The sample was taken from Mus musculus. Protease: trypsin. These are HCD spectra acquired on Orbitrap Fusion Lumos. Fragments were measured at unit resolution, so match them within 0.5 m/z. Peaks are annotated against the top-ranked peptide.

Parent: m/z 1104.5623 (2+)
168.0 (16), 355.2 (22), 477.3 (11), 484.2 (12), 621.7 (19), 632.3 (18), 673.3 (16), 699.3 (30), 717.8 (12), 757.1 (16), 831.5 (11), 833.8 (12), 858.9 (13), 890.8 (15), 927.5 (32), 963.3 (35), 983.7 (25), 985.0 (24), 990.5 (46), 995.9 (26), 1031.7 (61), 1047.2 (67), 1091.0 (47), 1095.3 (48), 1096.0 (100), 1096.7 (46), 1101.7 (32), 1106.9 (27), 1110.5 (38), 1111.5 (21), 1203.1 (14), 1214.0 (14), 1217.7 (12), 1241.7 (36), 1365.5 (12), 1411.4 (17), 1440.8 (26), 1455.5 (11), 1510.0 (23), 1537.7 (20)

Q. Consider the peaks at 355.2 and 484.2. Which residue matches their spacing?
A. Delta = 129.0; match: glutamate (E) (residue mass 129.0).

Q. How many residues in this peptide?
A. It contains 19 residues.

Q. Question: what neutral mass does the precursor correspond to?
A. 2207.110 Da. Working: subtract the proton mass 1.00728 from the m/z, then multiply by 2.

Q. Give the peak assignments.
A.
355.2  y3
484.2  y4
699.3  y6
833.8  y14^2+
890.8  y15^2+
927.5  y8
990.5  y17^2+
995.9  b17^2+
1031.7  b18^2+
1096.0  precursor-H2O^2+
1537.7  y13

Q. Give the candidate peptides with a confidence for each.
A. LDTVLEKSEEHIDSKEHAK [0.99]

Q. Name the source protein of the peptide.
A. Microtubule-associated protein 2 (Map2, P20357), residues 962 to 980.

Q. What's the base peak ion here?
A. It is precursor-H2O^2+ at m/z 1096.0: the whole peptide after loss of water.

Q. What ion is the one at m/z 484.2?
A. m/z: 484.2 | Ion: y4 | Description: the last 4 residues (EHAK), charge 1+